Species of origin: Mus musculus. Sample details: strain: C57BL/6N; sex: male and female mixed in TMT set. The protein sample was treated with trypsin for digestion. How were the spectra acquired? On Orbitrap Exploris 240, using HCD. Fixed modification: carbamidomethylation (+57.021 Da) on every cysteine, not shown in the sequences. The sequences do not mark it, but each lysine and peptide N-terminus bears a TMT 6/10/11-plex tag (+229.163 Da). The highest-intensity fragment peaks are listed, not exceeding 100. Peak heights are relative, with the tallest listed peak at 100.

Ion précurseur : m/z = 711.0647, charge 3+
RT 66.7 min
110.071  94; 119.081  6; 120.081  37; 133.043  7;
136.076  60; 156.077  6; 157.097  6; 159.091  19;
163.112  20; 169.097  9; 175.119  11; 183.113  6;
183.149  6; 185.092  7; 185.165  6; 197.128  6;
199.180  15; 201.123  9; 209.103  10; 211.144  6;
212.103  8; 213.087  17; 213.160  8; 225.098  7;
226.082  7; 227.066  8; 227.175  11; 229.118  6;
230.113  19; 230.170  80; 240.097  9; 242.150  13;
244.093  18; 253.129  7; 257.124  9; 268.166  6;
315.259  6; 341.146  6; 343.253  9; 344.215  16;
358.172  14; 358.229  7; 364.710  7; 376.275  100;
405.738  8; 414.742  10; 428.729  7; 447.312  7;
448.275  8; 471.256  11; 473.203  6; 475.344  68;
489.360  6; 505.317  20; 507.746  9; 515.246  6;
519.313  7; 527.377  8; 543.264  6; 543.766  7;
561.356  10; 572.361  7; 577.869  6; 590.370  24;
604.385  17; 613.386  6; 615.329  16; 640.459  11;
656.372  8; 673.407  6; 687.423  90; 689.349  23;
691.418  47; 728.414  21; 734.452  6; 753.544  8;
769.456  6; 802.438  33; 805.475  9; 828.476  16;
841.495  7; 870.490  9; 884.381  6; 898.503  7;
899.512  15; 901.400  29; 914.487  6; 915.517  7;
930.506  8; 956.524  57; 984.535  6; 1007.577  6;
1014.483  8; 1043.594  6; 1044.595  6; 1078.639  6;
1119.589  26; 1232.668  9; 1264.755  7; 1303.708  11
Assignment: QQELLDYIAHSVEK
Reliability: high, 99%
Lower-ranked matches: nothing close
Mods: only the fixed ones | Matched intensity: 40% | Bonds covered: 12 of 13 | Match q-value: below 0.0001 | Protein match: Cytochrome P450 2B9 (Cyp2b9, P12790) | Protein positions: 238-251 | Residues the ladder does not order: Q2-E3
Matched peaks: 376.275 is y1, 505.317 is y2, 604.385 is y3, 691.418 is y4, 828.476 is y5, 414.742 is y5^2, 899.512 is y6, 358.229 is b1, 615.329 is b3, 728.414 is b4, 841.495 is b5, 956.524 is b6, 1119.589 is b7, 1232.668 is b8, 1303.708 is b9, 673.407 is y4-H2O, 405.738 is y5-H2O^2, 110.071 is H immonium, 136.076 is Y immonium, 230.170 is intact tag